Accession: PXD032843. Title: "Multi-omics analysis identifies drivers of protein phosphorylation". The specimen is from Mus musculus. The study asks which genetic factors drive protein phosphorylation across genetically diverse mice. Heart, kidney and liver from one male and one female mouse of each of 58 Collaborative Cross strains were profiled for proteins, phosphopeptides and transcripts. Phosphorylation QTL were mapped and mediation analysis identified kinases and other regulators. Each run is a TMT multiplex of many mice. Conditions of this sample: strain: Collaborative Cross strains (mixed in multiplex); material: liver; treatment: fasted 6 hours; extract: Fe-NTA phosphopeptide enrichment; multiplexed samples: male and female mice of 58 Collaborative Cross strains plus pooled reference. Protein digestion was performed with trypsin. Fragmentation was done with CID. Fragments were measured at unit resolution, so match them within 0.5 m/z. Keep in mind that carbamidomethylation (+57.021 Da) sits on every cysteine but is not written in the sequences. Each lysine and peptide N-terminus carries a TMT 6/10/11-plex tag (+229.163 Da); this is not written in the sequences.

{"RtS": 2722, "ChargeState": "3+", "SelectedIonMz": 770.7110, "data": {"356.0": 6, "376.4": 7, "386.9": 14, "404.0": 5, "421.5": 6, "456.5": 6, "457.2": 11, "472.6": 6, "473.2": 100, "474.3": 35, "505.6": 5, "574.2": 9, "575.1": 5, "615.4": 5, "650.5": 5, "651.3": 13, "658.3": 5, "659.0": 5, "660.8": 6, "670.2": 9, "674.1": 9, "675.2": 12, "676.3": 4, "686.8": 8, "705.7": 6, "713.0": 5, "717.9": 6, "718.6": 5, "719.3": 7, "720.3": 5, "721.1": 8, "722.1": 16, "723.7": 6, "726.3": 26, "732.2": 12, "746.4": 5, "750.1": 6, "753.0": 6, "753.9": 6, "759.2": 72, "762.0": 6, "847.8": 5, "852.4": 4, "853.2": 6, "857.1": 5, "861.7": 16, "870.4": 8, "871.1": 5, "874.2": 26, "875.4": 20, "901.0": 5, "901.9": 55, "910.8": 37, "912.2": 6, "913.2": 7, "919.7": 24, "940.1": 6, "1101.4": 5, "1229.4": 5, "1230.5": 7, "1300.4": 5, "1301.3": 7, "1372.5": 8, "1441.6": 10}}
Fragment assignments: 473.2 (y2 +PK), 574.2 (y3 +T), 675.2 (y4 +T), 386.9 (y5(2+) +P), 505.6 (y7(2+) +AS(ph)), 670.2 (y10(2+) +EEA), 874.2 (b6), 1229.4 (b9 +PEE), 1300.4 (b10 +A), 651.3 (b10(2+)), 686.8 (b11(2+) +A), 919.7 (b15(2+)), 870.4 (b15-H3PO4(2+)), 910.8 (b15-H2O(2+) or b15-NH3(2+)), 474.3 (y2 M+1), 676.3 (y4 M+1)
Interpretation: EEVASEPEEAAS(ph)PTTPK
Est. probability: 98%
Other candidates: none
Theoretical neutral mass: 2309.1081 Da
Mass error: +1.3 ppm
Explained intensity: 40%
Neutral mass: 2309.111 Da
Order not shown by the fragments: E1-E6, P16-K17